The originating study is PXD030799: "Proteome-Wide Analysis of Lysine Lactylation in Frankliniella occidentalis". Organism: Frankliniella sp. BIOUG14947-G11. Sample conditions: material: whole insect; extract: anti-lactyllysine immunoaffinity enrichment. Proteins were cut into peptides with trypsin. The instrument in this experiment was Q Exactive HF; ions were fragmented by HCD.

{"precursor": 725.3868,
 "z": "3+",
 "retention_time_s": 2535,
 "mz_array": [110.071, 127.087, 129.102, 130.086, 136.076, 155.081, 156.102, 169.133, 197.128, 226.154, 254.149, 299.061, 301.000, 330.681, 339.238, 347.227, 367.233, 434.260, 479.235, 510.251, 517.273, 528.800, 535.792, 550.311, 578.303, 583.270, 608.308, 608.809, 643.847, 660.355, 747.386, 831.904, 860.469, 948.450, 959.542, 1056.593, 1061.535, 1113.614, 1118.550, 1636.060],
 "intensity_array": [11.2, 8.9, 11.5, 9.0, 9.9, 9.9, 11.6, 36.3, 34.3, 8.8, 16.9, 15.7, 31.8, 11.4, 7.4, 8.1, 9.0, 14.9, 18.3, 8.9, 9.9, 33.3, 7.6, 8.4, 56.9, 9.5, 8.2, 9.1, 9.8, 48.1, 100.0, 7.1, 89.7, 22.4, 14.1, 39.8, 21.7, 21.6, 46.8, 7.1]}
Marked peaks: y(2) +K[Lactyl]K 347.227, y(3) +S 434.260, y(5) +PE 660.355, y(5)(2+) 330.681, y(6) +S 747.386, y(7) +I 860.469, y(8) +V 959.542, y(9) +P 1056.593, y(9)(2+) 528.800, y(10) +G 1113.614, b(5) 479.235, b(6) +V 578.303, b(10) 948.450, b(11) +L 1061.535, b(12) +G 1118.550, b(13)(2+) +P 608.308, y(1)-H2O 129.102, y(1)-NH3 130.086, a(6) 550.311, int(PG-CO) 127.087, int(PG) 155.081, int(VP-CO) 169.133, int(VP) 197.128, int(VPG) 254.149, int(LGPV) 367.233, imm H 110.071, b(13)(2+) 13C 608.809
Best hit: VNAGHVPGTDLGPVISPESK[Lactyl]K, probability 90%
Calculated monoisotopic mass: 2173.1379 Da
Mass error: +0.3 ppm
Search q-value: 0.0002